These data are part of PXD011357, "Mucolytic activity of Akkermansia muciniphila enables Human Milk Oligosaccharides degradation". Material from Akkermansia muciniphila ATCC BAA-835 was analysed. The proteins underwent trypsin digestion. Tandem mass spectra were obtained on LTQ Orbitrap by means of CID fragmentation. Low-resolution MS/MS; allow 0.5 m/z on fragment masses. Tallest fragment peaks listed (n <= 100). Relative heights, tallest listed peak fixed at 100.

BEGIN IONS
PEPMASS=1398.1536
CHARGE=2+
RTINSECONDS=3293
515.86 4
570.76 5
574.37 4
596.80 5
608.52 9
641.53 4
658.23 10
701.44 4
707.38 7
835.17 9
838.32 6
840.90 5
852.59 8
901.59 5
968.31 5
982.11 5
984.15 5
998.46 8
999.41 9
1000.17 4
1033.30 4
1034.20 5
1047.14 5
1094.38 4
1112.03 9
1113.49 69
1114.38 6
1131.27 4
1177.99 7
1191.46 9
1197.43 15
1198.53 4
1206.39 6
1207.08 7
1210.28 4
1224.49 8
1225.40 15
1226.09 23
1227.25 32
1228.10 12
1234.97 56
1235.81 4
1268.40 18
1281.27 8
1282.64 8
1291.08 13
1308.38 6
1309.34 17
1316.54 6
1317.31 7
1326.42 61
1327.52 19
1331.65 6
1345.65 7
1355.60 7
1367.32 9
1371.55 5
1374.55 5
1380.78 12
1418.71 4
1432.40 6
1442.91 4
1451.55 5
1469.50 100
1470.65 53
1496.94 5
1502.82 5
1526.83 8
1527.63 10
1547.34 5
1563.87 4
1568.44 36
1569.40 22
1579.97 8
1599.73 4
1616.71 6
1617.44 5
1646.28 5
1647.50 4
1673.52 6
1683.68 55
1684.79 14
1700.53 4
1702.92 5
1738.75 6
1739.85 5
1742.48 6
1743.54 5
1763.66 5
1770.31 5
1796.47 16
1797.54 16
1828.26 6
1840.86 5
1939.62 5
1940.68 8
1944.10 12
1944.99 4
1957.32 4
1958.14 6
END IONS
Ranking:
1) YYGGEPANFLDVGGSATEEMVTNAFR (99%)
PTMs: none
Calculated monoisotopic mass: 2794.2545 Da
Mass error: +13.7 ppm
Bonds covered: 12 of 25
Protein: Succinate--CoA ligase [ADP-forming] subunit beta (sucC, B2UMH5)
Location: 285-310
Species: Akkermansia muciniphila
Order taken from the database: P6-F9, G13-S15, T17-E19, M20-R26
Peak labels:
- 1469.50: y14
- 1113.49: y21++
- 1326.42: b12
- 1234.97: y24++
- 1683.68: y16
- 1470.65: y14 isotope
- 1568.44: y15
- 1227.25: b11
- 1226.09: y24-H2O++
- 1569.40: y15 isotope
- 1327.52: b12 isotope
- 1268.40: y11
- 1309.34: b12-NH3
- 1796.47: y17
- 1797.54: y17 isotope
- 1197.43: y10
- 1684.79: y16 isotope
- 1228.10: b11 isotope
- 1527.63: b15
- 999.41: b9
- 835.17: b8-NH3
- 1940.68: b19-NH3
- 1177.99: y22++
- 1308.38: b12-H2O
- 838.32: y7
- 1316.54: y25++
- 1206.39: y23++
- 1451.55: y14-H2O
- 1939.62: b19-H2O
- 982.11: b9-NH3
- 1210.28: b11-NH3
- 1094.38: b10-H2O
- 1198.53: y10 isotope